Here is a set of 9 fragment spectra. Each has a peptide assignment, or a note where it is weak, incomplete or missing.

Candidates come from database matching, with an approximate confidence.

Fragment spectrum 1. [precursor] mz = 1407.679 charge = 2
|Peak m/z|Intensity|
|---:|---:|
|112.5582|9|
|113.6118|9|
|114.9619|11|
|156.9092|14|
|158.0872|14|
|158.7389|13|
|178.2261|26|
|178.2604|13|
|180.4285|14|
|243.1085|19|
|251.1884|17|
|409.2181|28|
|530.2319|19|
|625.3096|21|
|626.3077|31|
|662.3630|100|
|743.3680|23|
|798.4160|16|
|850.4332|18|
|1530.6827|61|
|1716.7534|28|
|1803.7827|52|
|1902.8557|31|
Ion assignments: y3 +YAR 409.2181; y6 +PGV 662.3630; y8 +ST 850.4332; y15 1530.6827; y16 +W 1716.7534; y17 +S 1803.7827; y18 +V 1902.8557; b3 +NGA 243.1085; b5 +WT 530.2319; b6-H2O 625.3096
Candidate: NGAWTLVGIVSWGSSTC(+57.02)STSTPGVYAR - fairly confident, 90%
Mods: carbamidomethylation on C17
Calculated mass: 2813.3443 Da
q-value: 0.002
Measured neutral mass: 2813.343 Da

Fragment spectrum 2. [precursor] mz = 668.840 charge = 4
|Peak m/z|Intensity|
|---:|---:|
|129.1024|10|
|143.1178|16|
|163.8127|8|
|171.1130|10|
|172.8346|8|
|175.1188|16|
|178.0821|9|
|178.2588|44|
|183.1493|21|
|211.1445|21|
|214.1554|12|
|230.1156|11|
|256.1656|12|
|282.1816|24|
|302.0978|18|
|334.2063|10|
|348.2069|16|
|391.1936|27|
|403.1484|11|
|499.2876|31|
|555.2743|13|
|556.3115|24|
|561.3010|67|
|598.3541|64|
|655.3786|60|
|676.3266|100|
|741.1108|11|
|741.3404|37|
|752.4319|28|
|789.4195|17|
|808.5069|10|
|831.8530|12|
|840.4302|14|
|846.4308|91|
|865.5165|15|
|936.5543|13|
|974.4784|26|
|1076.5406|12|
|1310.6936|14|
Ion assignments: y1 +R 175.1188; y5 561.3010; y6 +D 676.3266; y7 +L 789.4195; y8 +G 846.4308; y9 +Q 974.4784; b5 499.2876; b6 +V 598.3541; b7^2 +P 348.2069; b8 +L 808.5069; b10 +AG 936.5543; internal GL-CO 143.1178; internal GL 171.1130; internal PL-CO 183.1493; internal PL 211.1445; internal TQ 230.1156; internal GVV 256.1656; internal PLA 282.1816; internal PLAGTD 555.2743
Candidate: VDKGVVPLAGTDNETTTQGLDDLASR - fairly confident, 90%
Mods: none
Calculated mass: 2671.3301 Da
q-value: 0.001
Measured neutral mass: 2671.331 Da

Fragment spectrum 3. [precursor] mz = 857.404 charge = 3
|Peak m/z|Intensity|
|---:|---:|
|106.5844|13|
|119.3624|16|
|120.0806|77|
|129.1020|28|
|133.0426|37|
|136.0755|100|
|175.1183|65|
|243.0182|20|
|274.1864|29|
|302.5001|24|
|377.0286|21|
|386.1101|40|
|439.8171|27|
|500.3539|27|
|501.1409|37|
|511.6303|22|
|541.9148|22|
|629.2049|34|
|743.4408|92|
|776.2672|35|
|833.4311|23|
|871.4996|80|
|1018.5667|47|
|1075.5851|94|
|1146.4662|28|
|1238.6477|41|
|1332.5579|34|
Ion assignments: y1 +R 175.1183; y2 +V 274.1864; y4 +LI 500.3539; y6 +NE 743.4408; y7 +Q 871.4996; y8 +F 1018.5667; y9 +G 1075.5851; y10 +Y 1238.6477; b3 +(-17.03)-QNC(+57.02) 386.1101; b4 +D 501.1409; b5 +Q 629.2049; b6 +F 776.2672; b11 1332.5579; imm(F) 120.0806; imm(C(cam)) 133.0426; imm(Y) 136.0755
Candidate: (-17.03)-QNC(+57.02)DQFEKLGEYGFQNELIVR - confident, 99%
Mods: cyclisation to pyroglutamate on the N-terminus and carbamidomethylation on C3
Calculated mass: 2569.1907 Da
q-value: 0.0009
Protein match: Albumin (ALB, B0JYQ0)
Species: Bos taurus
Measured neutral mass: 2569.190 Da

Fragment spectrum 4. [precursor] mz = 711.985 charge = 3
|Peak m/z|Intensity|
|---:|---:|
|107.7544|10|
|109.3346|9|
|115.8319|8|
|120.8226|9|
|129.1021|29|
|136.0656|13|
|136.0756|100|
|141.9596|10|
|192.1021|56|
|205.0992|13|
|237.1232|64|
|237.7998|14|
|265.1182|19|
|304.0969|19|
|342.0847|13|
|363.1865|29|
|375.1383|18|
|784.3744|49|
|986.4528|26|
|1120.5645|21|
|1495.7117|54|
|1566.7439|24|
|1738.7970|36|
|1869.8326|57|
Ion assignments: y3 +SEK 363.1865; y9 1120.5645; y12 +PDY 1495.7117; y13 +A 1566.7439; y15 +GD 1738.7970; y16 +M 1869.8326; b2 +YT 265.1182; y1-H2O 129.1021; a2 237.1232; internal MGD 304.0969; imm(Y) 136.0756
Candidate: YTMGDAPDYDKSQWLSEK - fairly confident, 90%
Mods: none
Calculated mass: 2132.9361 Da
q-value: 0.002
Protein match: Glutathione S-transferase (GSTM3, A0A5F9D4U8)
Species: Oryctolagus cuniculus
Measured neutral mass: 2132.933 Da

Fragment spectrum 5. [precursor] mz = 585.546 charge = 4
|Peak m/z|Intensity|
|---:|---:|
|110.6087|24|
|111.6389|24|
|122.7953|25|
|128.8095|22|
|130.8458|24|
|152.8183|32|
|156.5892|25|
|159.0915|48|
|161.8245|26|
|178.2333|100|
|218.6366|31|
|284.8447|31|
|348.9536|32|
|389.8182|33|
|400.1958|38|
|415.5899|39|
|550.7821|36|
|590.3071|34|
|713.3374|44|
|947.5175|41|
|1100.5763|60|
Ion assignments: y5 590.3071; y9 1100.5763; y9^2 550.7821; b7 713.3374; imm(W) 159.0915
Candidate: IVNGEEAVPGSWPWQVSLQDK - tentative, 60% or something else - tentative, 40%
Measured neutral mass: 2338.155 Da

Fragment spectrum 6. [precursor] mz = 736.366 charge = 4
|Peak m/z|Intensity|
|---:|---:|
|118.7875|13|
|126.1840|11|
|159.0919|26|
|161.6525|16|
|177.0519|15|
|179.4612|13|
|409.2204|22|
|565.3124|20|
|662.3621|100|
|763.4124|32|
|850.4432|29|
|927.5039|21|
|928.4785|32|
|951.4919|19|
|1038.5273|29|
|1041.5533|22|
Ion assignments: y3 +YAR 409.2204; y5 +GV 565.3124; y6 +P 662.3621; y7 +T 763.4124; y8 +S 850.4432; y9 +T 951.4919; y10 +S 1038.5273; b9 927.5039; imm(W) 159.0919
Candidate: KNGAWTLVGIVSWGSSTC(+57.02)STSTPGVYAR - fairly confident, 90%
Mods: carbamidomethylation on C18
Calculated mass: 2941.4392 Da
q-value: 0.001
Measured neutral mass: 2941.435 Da

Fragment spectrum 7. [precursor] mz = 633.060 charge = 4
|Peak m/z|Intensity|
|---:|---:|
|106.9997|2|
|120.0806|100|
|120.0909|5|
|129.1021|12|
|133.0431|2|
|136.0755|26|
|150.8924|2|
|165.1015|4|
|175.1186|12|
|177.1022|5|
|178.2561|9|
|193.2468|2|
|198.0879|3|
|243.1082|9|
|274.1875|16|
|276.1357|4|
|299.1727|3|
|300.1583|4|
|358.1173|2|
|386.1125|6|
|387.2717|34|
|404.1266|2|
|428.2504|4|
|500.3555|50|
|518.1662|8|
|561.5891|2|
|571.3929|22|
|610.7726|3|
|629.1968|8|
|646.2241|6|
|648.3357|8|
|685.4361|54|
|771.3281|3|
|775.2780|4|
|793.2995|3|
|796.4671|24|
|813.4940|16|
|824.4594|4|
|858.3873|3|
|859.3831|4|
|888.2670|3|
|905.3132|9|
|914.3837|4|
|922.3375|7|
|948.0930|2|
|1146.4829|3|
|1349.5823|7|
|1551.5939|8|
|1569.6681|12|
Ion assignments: y1 +R 175.1186; y2 +V 274.1875; y3 +I 387.2717; y4 +L 500.3555; y5 +A 571.3929; y6 +N 685.4361; y7 +Q 813.4940; b2 +QN 243.1082; b4 +C(+57.02)D 518.1662; b5 +Q 646.2241; b6 +F 793.2995; b7 +E 922.3375; b10^2 +KLG 610.7726; b11 +E 1349.5823; b13 +YG 1569.6681; y7-NH3 796.4671; b3-NH3 386.1125; b5-NH3 629.1968; b6-H2O 775.2780; b7-NH3 905.3132; b9-NH3 1146.4829; b15-NH3^2 914.3837; internal QF 276.1357; internal NAL 299.1727; internal LGE 300.1583; internal C(+57.02)DQ 404.1266; internal EKLG 428.2504; imm(F) 120.0806; imm(C(cam)) 133.0431; imm(Y) 136.0755
Candidate: QNC(+57.02)DQFEKLGEYGFQNALIVR - confident, 99%
Mods: carbamidomethylation on C3
Calculated mass: 2528.2118 Da
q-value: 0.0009
Protein match: Albumin (ALB, P02769)
Species: Bos taurus
Measured neutral mass: 2528.211 Da

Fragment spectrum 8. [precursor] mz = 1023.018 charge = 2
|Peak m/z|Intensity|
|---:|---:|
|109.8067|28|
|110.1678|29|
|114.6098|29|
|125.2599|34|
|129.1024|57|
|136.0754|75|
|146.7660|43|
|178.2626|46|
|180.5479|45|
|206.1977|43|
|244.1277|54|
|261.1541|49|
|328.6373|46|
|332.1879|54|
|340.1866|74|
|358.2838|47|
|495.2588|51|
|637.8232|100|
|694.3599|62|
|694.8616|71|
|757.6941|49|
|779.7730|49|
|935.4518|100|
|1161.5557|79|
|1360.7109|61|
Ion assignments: y2 +NK 261.1541; y3 +A 332.1879; y4 +Y 495.2588; b7 935.4518; b9 +PE 1161.5557; b10^2 +L 637.8232; b11^2 +L 694.3599; y1-H2O 129.1024; y2-NH3 244.1277; internal PEL 340.1866; imm(Y) 136.0754; b11^2 isotope 694.8616
Candidate: RHPYFYAPELLYYANK - fairly confident, 90%
Mods: none
Calculated mass: 2044.0207 Da
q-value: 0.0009
Protein match: Albumin (ALB, P02769)
Species: Bos taurus
Measured neutral mass: 2044.021 Da

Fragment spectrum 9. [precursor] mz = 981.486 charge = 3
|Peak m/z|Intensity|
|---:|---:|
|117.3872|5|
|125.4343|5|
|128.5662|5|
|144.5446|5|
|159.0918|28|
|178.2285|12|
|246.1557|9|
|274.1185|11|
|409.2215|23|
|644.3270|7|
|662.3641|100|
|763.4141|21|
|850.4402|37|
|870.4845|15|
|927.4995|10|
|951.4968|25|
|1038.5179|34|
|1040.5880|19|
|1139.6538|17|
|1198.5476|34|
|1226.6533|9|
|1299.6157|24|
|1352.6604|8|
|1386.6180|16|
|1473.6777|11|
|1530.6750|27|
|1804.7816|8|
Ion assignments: y2 +AR 246.1557; y3 +Y 409.2215; y6 +PGV 662.3641; y7 +T 763.4141; y8 +S 850.4402; y9 +T 951.4968; y10 +S 1038.5179; y11 +C(+57.02) 1198.5476; y12 +T 1299.6157; y13 +S 1386.6180; y14 +S 1473.6777; y15 +G 1530.6750; b8 870.4845; b9 +G 927.4995; b10 +I 1040.5880; b11 +V 1139.6538; internal SW 274.1185; imm(W) 159.0918
Candidate: KNGAWTLVGIVSWGSSTC(+57.02)STSTPGVYAR - confident, 99%
Mods: carbamidomethylation on C18
Calculated mass: 2941.4392 Da
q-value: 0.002
Measured neutral mass: 2941.436 Da

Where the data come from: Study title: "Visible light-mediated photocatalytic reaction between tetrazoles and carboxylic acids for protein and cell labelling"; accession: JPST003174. The digest was prepared with trypsin. MS/MS fragmentation: HCD.